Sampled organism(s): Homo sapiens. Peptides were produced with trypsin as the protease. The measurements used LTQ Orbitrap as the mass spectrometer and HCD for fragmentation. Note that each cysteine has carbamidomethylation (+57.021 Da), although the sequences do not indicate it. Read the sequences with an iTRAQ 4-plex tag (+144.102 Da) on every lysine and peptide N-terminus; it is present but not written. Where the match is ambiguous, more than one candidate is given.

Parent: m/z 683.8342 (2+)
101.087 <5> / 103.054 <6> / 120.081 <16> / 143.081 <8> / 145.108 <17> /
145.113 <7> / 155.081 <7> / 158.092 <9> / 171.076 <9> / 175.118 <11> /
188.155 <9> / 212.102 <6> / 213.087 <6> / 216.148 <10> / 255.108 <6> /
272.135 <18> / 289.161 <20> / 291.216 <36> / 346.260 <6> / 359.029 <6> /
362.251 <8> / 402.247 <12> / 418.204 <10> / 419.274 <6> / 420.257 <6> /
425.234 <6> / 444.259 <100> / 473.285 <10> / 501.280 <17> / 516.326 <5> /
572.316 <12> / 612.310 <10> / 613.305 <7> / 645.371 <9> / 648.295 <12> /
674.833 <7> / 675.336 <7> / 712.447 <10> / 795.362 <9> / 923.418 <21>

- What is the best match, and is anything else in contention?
  ALDGAFTEENR (almost certain)

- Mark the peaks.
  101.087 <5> unknown / 103.054 <6> unknown / 120.081 <16> F immonium / 143.081 <8> unknown / 145.108 <17> cleaved tag /
145.113 <7> unknown / 155.081 <7> unknown / 158.092 <9> y1-NH3 / 171.076 <9> unknown / 175.118 <11> y1 /
188.155 <9> a1 / 212.102 <6> unknown / 213.087 <6> unknown / 216.148 <10> b1 / 255.108 <6> unknown /
272.135 <18> y2-NH3 / 289.161 <20> y2 / 291.216 <36> unknown / 346.260 <6> unknown / 359.029 <6> unknown /
362.251 <8> unknown / 402.247 <12> unknown / 418.204 <10> y3 / 419.274 <6> unknown / 420.257 <6> unknown /
425.234 <6> unknown / 444.259 <100> b3 / 473.285 <10> a4 / 501.280 <17> b4 / 516.326 <5> unknown /
572.316 <12> b5 / 612.310 <10> unknown / 613.305 <7> unknown / 645.371 <9> unknown / 648.295 <12> y5 /
674.833 <7> precursor-H2O²⁺ / 675.336 <7> precursor-H2O²⁺ isotope / 712.447 <10> unknown / 795.362 <9> y6 / 923.418 <21> y8

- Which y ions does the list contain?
  y1, y2, y3, y5, y6 and y8.

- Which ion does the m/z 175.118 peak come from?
  Peak at m/z 175.118, assigned y1: the last residue (R), charge 1+.

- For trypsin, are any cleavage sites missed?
  Count: 0.